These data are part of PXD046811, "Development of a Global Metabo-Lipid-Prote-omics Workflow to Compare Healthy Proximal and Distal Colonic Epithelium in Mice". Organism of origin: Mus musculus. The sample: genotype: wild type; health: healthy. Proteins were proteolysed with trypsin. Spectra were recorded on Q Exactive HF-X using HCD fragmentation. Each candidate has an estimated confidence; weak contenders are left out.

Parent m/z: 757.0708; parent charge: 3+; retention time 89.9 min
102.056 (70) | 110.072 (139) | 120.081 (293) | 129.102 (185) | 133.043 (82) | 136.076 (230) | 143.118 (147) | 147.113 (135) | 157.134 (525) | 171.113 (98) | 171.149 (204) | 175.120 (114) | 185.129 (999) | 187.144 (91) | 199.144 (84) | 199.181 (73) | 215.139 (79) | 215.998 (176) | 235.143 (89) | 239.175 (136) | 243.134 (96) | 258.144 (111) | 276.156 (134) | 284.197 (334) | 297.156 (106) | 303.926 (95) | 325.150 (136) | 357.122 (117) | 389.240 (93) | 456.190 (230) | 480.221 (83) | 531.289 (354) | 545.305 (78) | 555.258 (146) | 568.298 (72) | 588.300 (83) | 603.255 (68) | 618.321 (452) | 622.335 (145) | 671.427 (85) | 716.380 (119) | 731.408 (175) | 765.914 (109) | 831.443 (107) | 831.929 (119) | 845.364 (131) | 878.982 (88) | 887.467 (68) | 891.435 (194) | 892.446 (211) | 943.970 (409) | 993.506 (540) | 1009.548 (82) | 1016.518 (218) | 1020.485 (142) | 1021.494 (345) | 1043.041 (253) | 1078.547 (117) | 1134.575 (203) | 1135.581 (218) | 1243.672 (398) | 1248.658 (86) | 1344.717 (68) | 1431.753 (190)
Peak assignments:
* 102.056 = immonium E
* 110.072 = immonium H
* 129.102 = y1-H2O+
* 136.076 = immonium Y
* 143.118 = internal AV-CO
* 147.113 = y1+
* 157.134 = a2+
* 171.113 = internal AV
* 171.149 = internal VV-CO
* 185.129 = b2+
* 199.144 = internal VV
* 215.139 = internal IE-CO
* 243.134 = internal IE
* 258.144 = y2-H2O+
* 276.156 = y2+
* 284.197 = b3+
* 325.150 = internal VN[Ammonia-loss]GA
* 357.122 = internal N[Ammonia-loss]GAM
* 389.240 = y3+
* 622.335 = y11++
* 716.380 = y13++
* 765.914 = y14++
* 943.970 = y18++
* 993.506 = y19++
* 1043.041 = y20++
* 1243.672 = y11+
* 1344.717 = y12+
* 1431.753 = y13+
Candidate: LAVVN[Ammonia-loss]GAMVSTPHYSSGLLIEK
Confidence: leaning, 70%
Observed mass: 2268.191 Da